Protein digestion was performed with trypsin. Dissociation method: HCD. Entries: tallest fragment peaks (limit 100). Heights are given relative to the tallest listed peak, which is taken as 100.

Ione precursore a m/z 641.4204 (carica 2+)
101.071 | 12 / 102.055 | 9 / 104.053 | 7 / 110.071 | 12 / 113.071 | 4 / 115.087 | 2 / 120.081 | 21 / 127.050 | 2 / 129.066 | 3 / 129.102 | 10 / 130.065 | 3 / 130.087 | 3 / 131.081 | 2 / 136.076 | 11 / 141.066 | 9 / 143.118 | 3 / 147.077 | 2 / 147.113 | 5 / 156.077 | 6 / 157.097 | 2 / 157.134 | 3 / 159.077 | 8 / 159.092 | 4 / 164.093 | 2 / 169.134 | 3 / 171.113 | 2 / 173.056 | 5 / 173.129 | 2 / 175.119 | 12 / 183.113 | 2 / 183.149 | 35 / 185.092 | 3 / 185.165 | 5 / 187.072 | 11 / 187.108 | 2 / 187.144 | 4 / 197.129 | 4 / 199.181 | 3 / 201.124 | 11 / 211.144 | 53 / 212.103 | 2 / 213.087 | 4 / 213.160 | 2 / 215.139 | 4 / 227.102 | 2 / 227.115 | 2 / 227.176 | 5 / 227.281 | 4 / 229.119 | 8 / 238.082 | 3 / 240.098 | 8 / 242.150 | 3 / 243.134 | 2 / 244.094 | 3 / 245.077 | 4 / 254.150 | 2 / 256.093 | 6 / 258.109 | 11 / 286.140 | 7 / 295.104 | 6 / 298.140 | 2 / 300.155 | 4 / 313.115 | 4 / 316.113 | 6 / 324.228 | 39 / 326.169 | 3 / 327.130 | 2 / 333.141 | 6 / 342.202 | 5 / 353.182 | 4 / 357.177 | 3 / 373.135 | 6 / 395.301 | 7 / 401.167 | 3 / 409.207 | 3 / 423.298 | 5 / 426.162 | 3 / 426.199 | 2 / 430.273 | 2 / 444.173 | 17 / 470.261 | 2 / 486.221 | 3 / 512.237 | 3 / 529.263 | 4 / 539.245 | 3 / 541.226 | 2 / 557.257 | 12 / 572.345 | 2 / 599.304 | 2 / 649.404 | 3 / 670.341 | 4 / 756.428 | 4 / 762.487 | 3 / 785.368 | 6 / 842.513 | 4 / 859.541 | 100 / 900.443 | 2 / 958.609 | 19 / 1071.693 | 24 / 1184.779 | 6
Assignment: PLLVPLFTLIR
Confidence: 99%
Mods: none; Elemental formula: C64H108N14O13; Calculated mass: 1280.8220 Da; Error: +3.3 ppm; Bond coverage: 7 of 10; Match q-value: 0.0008; Precursor neutral mass: 1280.826 Da; Cleavage: one end was not made by the enzyme
Peak assignments:
  120.081 imm(F)
  169.134 int VP-28
  175.119 y1
  183.149 a2
  185.165 int LV-28
  187.144 int TL-28
  197.129 int VP
  199.181 int LL-28
  211.144 b2
  213.160 int LV
  215.139 int TL
  227.176 int LL
  324.228 b3
  395.301 a4
  423.298 b4
  430.273 y7(2+)
  572.345 int PLFTL
  649.404 y5
  762.487 y6
  842.513 y7-17
  859.541 y7
  958.609 y8
  1071.693 y9
  1184.779 y10